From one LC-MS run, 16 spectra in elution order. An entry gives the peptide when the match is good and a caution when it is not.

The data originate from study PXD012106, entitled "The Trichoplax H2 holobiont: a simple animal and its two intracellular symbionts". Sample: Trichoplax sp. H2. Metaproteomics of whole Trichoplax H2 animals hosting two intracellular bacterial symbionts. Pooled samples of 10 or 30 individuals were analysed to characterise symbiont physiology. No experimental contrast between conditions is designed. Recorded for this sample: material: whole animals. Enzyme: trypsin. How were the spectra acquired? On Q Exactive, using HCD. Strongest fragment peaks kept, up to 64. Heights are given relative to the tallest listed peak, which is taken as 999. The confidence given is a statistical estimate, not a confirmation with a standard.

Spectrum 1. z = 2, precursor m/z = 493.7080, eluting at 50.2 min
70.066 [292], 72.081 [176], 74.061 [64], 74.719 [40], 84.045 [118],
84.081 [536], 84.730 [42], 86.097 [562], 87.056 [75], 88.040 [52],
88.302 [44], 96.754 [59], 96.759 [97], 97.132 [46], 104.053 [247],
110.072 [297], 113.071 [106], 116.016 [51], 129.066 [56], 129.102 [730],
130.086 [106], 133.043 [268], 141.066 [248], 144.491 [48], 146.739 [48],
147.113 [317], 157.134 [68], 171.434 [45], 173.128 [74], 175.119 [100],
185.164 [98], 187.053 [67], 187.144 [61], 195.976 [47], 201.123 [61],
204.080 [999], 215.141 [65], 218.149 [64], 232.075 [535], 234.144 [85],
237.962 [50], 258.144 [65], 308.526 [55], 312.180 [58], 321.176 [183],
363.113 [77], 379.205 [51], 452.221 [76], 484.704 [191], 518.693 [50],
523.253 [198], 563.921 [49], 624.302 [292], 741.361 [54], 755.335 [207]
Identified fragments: 74.061 is T immonium, 84.081 is K-NH3 immonium, 104.053 is M immonium, 129.102 is y1-H2O, 130.086 is y1-NH3, 133.043 is a1, 147.113 is y1, 204.080 is a2, 232.075 is b2, 234.144 is y2, 321.176 is y3, 363.113 is b3, 452.221 is y4, 484.704 is parent-H2O++, 523.253 is y5, 624.302 is y6, 755.335 is y7
Best candidate: C(cam)AMTAMSSK
Chance of being right: 99%
Lower-ranked matches: none

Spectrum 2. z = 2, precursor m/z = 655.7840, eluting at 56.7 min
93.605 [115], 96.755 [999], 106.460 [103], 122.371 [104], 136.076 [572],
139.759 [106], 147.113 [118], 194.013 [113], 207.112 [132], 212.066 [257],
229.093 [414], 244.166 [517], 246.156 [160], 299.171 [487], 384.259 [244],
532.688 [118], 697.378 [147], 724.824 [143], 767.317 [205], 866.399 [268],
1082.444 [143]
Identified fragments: 136.076 is Y immonium, 212.066 is b2-NH3, 229.093 is b2, 246.156 is y2, 767.317 is y6, 866.399 is y7
Best candidate: NNSEVDYQDAR
Chance of being right: 90%
Lower-ranked matches: none

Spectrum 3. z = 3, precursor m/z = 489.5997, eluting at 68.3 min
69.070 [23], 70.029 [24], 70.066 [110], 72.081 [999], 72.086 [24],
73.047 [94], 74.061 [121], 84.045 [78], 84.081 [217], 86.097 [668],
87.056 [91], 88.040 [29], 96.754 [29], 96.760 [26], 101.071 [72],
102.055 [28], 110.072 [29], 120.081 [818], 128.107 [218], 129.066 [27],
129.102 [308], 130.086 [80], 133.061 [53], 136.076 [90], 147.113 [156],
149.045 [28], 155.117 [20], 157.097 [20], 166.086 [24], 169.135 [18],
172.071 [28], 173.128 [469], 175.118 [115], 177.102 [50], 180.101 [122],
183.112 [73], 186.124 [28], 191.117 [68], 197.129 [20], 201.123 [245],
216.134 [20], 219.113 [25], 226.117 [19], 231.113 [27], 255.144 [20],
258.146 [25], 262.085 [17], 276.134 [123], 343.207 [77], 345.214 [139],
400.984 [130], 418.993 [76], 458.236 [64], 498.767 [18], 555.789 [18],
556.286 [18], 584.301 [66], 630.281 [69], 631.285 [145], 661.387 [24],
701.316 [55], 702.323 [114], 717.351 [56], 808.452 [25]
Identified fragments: 70.066 is P immonium, 72.081 is V immonium, 74.061 is y1++, 84.081 is K-NH3 immonium, 87.056 is N immonium, 120.081 is F immonium, 129.102 is y1-H2O, 130.086 is y1-NH3, 147.113 is y1, 157.097 is int(VG), 172.071 is int(GN), 173.128 is a2, 183.112 is b2-H2O, 201.123 is b2, 216.134 is int(SK), 258.146 is int(TVG), 345.214 is y3, 498.767 is y9++, 555.789 is y10++, 556.286 is y10++ iso1, 584.301 is y11++, 661.387 is y6, 808.452 is y7
Best candidate: VTVGNSTFTSKPTK
Chance of being right: 99%
Lower-ranked matches: none

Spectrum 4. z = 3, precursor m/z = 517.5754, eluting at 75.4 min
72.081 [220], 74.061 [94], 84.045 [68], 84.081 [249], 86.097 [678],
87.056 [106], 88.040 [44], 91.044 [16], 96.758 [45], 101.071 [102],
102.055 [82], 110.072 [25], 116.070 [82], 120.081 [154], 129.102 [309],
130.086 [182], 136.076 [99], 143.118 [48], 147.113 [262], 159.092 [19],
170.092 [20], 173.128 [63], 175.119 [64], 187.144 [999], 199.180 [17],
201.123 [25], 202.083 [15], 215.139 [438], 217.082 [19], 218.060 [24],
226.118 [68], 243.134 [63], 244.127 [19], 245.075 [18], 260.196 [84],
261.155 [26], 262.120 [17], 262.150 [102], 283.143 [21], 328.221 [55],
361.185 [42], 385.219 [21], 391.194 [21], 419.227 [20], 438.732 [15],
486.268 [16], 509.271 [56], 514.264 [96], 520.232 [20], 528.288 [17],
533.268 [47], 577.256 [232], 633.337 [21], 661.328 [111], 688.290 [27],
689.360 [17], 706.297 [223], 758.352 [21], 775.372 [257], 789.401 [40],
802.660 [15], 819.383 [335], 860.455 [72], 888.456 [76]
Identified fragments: 72.081 is V immonium, 74.061 is y1++, 84.045 is E-H2O immonium, 84.081 is K-NH3 immonium, 87.056 is N immonium, 88.040 is D immonium, 102.055 is E immonium, 129.102 is y1-H2O, 130.086 is y1-NH3, 147.113 is y1, 218.060 is b2, 244.127 is y2-NH3, 261.155 is y2, 419.227 is y4, 533.268 is y5, 689.360 is y7
Best candidate: GC(cam)VTTVDEGVNSANK
Chance of being right: 90%
Lower-ranked matches: none
Probably co-isolated: TLLEGEESR [z=2] - 175.119 is y1, 215.139 is b2, 262.150 is y2, 328.221 is b3, 391.194 is y3, 577.256 is y5, 706.297 is y6, 819.383 is y7

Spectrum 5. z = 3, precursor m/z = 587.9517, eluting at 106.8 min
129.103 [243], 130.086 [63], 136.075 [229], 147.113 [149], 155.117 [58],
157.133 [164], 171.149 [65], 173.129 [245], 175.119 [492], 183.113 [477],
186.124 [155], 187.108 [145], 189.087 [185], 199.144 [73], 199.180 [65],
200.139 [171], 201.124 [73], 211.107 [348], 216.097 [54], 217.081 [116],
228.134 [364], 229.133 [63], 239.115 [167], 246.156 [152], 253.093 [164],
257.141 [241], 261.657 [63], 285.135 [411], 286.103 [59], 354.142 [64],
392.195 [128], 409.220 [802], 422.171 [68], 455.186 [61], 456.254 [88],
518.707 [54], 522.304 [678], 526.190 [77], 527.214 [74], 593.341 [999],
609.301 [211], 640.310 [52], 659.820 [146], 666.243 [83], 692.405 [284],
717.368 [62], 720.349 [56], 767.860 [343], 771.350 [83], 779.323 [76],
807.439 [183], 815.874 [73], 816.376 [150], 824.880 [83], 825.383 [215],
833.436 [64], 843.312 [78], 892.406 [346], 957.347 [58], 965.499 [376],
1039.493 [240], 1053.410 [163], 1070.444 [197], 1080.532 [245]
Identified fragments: 136.075 is Y immonium, 175.119 is y1, 189.087 is int(SE-CO), 200.139 is a2, 211.107 is b2-NH3, 217.081 is int(SE), 228.134 is b2, 229.133 is y2-NH3, 239.115 is int(TH), 246.156 is y2, 253.093 is int(HD), 261.657 is y4++, 354.142 is int(THD), 392.195 is y3-NH3, 409.220 is y3, 455.186 is int(SETH), 522.304 is y4, 527.214 is b10-NH3++, 593.341 is y5, 609.301 is y11++, 659.820 is y12++, 692.405 is y6, 767.860 is y14++, 779.323 is b7-H2O, 807.439 is y7, 815.874 is y15-H2O++, 816.376 is y15-NH3++, 824.880 is y15++, 965.499 is y9, 1053.410 is b10-NH3, 1070.444 is b10, 1080.532 is y10
Best candidate: LNSETHDGTDVAIYAR
Chance of being right: 99%
Lower-ranked matches: none

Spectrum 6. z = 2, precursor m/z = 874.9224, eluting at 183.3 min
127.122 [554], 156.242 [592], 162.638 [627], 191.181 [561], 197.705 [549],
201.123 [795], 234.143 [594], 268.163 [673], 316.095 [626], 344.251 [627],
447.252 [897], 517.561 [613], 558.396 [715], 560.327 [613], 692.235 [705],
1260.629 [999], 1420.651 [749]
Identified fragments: 201.123 is b2, 234.143 is y2, 447.252 is y4, 1260.629 is y11, 1420.651 is y12
Best candidate: VTQC(cam)EIDEDVINVSK
Chance of being right: 90%
Lower-ranked matches: none

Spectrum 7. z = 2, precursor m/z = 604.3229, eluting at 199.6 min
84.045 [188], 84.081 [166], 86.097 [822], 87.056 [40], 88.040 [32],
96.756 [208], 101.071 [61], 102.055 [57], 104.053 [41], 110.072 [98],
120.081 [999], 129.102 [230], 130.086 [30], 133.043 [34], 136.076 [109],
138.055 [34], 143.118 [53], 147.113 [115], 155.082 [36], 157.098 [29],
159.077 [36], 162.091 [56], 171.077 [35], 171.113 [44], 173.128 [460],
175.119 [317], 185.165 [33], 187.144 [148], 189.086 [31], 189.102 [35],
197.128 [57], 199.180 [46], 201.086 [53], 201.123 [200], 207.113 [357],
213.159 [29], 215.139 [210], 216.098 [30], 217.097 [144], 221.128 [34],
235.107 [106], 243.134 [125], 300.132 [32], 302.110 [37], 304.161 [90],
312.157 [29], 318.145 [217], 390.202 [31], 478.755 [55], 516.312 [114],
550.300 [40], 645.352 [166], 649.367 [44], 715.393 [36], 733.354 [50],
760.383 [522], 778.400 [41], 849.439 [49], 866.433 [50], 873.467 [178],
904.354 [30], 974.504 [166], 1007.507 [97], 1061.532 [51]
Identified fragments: 84.045 is E-H2O immonium, 86.097 is L/I immonium, 88.040 is D immonium, 102.055 is E immonium, 120.081 is F immonium, 173.128 is a2, 175.119 is y1, 201.123 is b2, 550.300 is y4, 649.367 is y5, 778.400 is y6, 849.439 is y7, 1007.507 is y9
Best candidate: SLGTAEVIFDR
Chance of being right: 90%
Lower-ranked matches: none
Probably co-isolated: FSTIDEVIER [z=2] - 235.107 is b2, 304.161 is y2, 516.312 is y4, 645.352 is y5, 760.383 is y6, 873.467 is y7

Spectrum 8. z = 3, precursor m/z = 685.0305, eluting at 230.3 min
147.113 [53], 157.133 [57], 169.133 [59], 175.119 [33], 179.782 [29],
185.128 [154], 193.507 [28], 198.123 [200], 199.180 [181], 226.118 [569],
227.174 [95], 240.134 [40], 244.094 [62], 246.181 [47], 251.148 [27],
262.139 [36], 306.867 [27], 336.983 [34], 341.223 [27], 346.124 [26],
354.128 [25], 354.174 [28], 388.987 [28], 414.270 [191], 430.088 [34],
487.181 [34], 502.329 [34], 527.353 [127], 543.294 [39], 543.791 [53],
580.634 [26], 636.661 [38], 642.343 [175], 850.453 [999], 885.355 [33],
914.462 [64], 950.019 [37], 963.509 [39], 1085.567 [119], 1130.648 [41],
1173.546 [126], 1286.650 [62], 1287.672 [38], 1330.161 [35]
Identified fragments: 147.113 is y1, 198.123 is a3, 226.118 is b3, 246.181 is y2, 354.174 is b4, 414.270 is y4, 527.353 is y5, 642.343 is y17+++, 850.453 is y15++
Best candidate: GAPQPSNFRIDEVDLPAVK
Chance of being right: 90%
Lower-ranked matches: none

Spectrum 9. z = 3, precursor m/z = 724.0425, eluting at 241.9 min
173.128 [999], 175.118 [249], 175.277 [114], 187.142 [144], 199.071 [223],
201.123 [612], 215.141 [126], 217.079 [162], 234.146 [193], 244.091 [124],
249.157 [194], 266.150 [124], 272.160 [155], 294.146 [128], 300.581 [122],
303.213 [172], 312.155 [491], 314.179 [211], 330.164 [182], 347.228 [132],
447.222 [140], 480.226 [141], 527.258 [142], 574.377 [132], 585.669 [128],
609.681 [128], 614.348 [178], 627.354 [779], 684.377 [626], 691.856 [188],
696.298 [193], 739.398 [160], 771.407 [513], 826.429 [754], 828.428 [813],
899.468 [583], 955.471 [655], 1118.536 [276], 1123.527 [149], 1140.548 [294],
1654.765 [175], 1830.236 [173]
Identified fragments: 173.128 is a2, 175.118 is y1, 201.123 is b2, 272.160 is b3, 314.179 is y6++, 627.354 is y6, 684.377 is y7, 771.407 is y8, 828.428 is y9, 899.468 is y10, 1140.548 is b12-H2O
Best candidate: SIASEQGVDLASIAGSGPGGQIR
Chance of being right: 90%
Lower-ranked matches: none
Probably co-isolated: ESLYESFSSAISK [z=2] - 217.079 is b2, 234.146 is y2, 330.164 is b3, 347.228 is y3, 739.398 is y7, 826.429 is y8, 955.471 is y9, 1118.536 is y10

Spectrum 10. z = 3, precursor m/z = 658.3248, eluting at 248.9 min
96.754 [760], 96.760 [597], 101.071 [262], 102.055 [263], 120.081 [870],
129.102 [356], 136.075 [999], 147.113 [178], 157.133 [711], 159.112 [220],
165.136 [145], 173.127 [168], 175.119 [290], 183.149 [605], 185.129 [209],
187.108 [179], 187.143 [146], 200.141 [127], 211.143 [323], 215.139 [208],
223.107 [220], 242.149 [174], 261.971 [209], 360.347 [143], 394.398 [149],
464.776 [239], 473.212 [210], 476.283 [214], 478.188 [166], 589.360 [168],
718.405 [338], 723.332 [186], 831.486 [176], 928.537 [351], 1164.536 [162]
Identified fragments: 101.071 is Q immonium, 102.055 is E immonium, 175.119 is y1, 242.149 is b2, 464.776 is y8++, 473.212 is b4, 476.283 is y4, 589.360 is y5, 718.405 is y6, 831.486 is y7, 928.537 is y8
Best candidate: LQC(cam)AGDEVGDPLEISTLR
Chance of being right: 90%
Lower-ranked matches: none

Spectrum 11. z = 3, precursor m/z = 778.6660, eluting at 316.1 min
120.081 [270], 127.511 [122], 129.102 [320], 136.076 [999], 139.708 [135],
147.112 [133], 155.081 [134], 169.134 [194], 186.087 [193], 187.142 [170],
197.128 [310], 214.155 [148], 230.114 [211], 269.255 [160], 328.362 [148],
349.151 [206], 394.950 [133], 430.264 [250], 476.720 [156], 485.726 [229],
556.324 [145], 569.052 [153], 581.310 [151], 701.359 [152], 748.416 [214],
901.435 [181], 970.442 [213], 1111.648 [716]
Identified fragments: 120.081 is F immonium, 129.102 is y1-H2O, 136.076 is Y immonium, 147.112 is y1, 476.720 is y8-H2O++, 485.726 is y8++, 970.442 is y8
Best candidate: KHEEFEKM(ox)C(cam)ETMYNNAEK
Chance of being right: 45%
Lower-ranked matches: KHEEFEKMC(cam)ETM(ox)YNNAEK - 15%
Localization is not certain.

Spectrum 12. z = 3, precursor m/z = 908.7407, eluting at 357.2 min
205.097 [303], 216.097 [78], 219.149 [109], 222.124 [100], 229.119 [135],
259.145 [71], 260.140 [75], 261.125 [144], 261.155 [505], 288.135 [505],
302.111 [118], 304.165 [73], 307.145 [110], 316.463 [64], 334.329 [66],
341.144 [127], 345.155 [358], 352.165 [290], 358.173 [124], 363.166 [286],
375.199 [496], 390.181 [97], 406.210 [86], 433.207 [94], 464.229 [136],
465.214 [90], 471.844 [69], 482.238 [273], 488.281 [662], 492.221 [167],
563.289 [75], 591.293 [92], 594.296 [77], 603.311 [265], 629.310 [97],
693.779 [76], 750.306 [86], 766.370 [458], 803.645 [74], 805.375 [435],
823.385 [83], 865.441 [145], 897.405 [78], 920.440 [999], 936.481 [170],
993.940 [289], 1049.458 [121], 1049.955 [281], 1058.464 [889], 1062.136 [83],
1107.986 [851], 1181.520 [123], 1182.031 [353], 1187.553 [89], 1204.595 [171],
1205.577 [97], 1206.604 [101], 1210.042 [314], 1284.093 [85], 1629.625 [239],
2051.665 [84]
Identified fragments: 205.097 is int(FG), 229.119 is int(VE), 261.155 is y2, 288.135 is b3-H2O, 304.165 is int(GFV), 345.155 is b4-H2O, 352.165 is int(FGF), 358.173 is y3-NH3, 363.166 is b4, 375.199 is y3, 433.207 is int(GFVE), 488.281 is y4, 492.221 is b5-H2O, 591.293 is b6-H2O, 603.311 is y5, 766.370 is y6, 805.375 is y14++, 865.441 is y7, 936.481 is y8, 993.940 is y17++, 1049.458 is y18-H2O++, 1049.955 is y18-NH3++, 1058.464 is y18++, 1107.986 is y19++, 1181.520 is y20++, 1210.042 is y21++
Best candidate: GTFGFVEFDDSRDAEDAVYDLNNK
Chance of being right: 98%
Lower-ranked matches: none

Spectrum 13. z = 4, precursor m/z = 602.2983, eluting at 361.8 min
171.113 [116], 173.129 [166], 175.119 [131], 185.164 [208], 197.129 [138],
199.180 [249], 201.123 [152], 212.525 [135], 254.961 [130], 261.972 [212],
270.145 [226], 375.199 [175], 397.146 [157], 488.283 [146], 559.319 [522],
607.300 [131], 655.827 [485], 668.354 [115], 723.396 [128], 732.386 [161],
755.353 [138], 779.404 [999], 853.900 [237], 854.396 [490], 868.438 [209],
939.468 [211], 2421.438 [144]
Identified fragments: 201.123 is y2-NH3, 270.145 is b3-H2O, 397.146 is int(SGHD), 607.300 is y11++, 655.827 is y12++, 755.353 is y7, 853.900 is y16++, 868.438 is y8, 939.468 is y9
Best candidate: SSLLDAISGHDPHHAISSFSEAK
Chance of being right: 90%
Lower-ranked matches: none

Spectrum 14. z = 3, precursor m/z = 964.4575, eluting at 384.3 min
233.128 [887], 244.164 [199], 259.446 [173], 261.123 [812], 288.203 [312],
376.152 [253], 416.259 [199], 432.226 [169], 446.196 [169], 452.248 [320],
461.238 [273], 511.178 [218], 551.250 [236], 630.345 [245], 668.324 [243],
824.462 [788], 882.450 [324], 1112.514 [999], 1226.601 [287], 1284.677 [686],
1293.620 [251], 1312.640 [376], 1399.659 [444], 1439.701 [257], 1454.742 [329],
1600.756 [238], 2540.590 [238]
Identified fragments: 452.248 is y4, 461.238 is int(SPYL), 668.324 is y6, 882.450 is y8, 1112.514 is y10, 1312.640 is y12, 1399.659 is y13
Best candidate: AAINNTFGNESPYLSSIDDTISESFAK
Chance of being right: 60%
Lower-ranked matches: none

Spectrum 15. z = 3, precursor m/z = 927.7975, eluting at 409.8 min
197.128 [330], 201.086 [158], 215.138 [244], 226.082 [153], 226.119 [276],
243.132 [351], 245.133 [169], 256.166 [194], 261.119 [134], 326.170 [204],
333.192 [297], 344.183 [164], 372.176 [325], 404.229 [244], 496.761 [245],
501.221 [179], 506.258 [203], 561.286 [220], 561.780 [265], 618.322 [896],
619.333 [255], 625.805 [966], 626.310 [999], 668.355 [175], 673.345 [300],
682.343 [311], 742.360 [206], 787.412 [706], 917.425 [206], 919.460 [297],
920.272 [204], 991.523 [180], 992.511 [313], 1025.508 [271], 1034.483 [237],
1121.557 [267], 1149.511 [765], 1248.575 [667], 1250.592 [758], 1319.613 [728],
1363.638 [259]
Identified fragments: 197.128 is int(PV), 201.086 is int(AE), 215.138 is int(EL-CO), 243.132 is int(EL), 333.192 is y2, 372.176 is int(ELE), 404.229 is y3, 496.761 is b9++, 501.221 is int(ELEE), 561.286 is b10++, 625.805 is b11++, 626.310 is b11++ iso1, 673.345 is b12-H2O++, 682.343 is b12++, 919.460 is y8, 992.511 is b9, 1034.483 is y9, 1121.557 is b10, 1149.511 is y10, 1248.575 is y11, 1250.592 is b11, 1319.613 is y12
Best candidate: TPHPVFAELEELVAVDDSGEELAWK
Chance of being right: 90%
Lower-ranked matches: none

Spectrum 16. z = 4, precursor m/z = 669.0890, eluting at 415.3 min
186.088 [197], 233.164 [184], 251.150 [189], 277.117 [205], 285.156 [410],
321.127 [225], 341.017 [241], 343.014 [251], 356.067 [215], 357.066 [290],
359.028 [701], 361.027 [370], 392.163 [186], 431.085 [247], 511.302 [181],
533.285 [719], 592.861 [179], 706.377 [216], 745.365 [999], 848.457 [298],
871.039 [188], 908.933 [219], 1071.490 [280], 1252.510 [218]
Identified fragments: 186.088 is b2, 285.156 is b3, 533.285 is y4, 745.365 is y6, 1252.510 is y10
Best candidate: NAVIFEAISLIIHYDNDPDQMVR
Chance of being right: 60%
Lower-ranked matches: none